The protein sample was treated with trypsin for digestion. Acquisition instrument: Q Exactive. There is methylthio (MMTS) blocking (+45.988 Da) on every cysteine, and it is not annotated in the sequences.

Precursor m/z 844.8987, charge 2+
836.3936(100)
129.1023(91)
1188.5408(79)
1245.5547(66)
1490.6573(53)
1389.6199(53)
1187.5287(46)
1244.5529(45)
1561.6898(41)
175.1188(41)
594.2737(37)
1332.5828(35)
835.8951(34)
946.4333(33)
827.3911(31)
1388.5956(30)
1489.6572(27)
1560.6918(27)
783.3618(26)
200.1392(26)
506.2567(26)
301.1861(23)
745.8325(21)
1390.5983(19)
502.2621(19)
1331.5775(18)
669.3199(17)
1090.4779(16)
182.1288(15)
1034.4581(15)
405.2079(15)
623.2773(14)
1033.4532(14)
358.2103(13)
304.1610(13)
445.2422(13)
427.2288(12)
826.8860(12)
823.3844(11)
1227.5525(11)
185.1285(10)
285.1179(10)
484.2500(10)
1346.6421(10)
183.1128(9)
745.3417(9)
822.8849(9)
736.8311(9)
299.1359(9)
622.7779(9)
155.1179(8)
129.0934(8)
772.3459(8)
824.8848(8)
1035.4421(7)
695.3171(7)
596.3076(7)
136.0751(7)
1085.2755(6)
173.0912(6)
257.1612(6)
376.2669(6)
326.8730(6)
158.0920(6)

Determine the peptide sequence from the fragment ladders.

The 2+ precursor at m/z 844.8987 corresponds to a neutral mass of 1687.783 Da.

Stepping through the y ions from the C-terminus, beginning from water plus a proton (19.018):
y1 175.1188: +156.1010 = R
y2 304.1610: +129.0422 = E
y3 405.2079: +101.0469 = T
y4 506.2567: +101.0488 = T
y5 669.3199: +163.0632 = Y
y6 783.3618: +114.0419 = N
y7 946.4333: +163.0715 = Y
y8 1033.4532: +87.0199 = S
y9 1090.4779: +57.0247 = G
y10 1187.5287: +97.0508 = P
y11 1244.5529: +57.0242 = G
y12 1331.5775: +87.0246 = S
y13 1388.5956: +57.0181 = G
y14 1489.6572: +101.0616 = T
y15 1560.6918: +71.0346 = A
Subtracting the last y ion from MH+: 128.10 = K

Here is the b series, read from the N-terminus and starting from a proton (1.007):
b2 200.1392: +199.1319 = a gap consistent with A + K
b3 301.1861: +101.0469 = T
b4 358.2103: +57.0242 = G
b5 445.2422: +87.0319 = S
b6 502.2621: +57.0199 = G

This spectrum was matched to KATGSGPGSYNYTTER, which has a computed mass of 1687.780 Da.

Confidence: 99%
Peak labels: 136.08 -> imm Y, 158.09 -> y(1)-NH3, 173.09 -> int(AT), 175.12 -> y(1), 182.13 -> b(2)-H2O, 183.11 -> b(2)-NH3, 200.14 -> b(2), 299.14 -> int(GSGP), 301.19 -> b(3), 304.16 -> y(2), 358.21 -> b(4), 405.21 -> y(3), 427.23 -> b(5)-H2O, 445.24 -> b(5), 484.25 -> b(6)-H2O, 502.26 -> b(6), 506.26 -> y(4), 594.27 -> y(10)++, 622.78 -> y(11)++, 669.32 -> y(5), 745.34 -> y(14)++, 772.35 -> y(15)-NH3++, 783.36 -> y(6), 835.90 -> prec-H2O++, 836.39 -> prec-NH3++, 946.43 -> y(7), 1033.45 -> y(8), 1034.46 -> y(8) M+1, 1090.48 -> y(9), 1187.53 -> y(10), 1244.55 -> y(11), 1245.55 -> y(11) M+1, 1331.58 -> y(12), 1388.60 -> y(13), 1489.66 -> y(14), 1560.69 -> y(15), 1561.69 -> y(15) M+1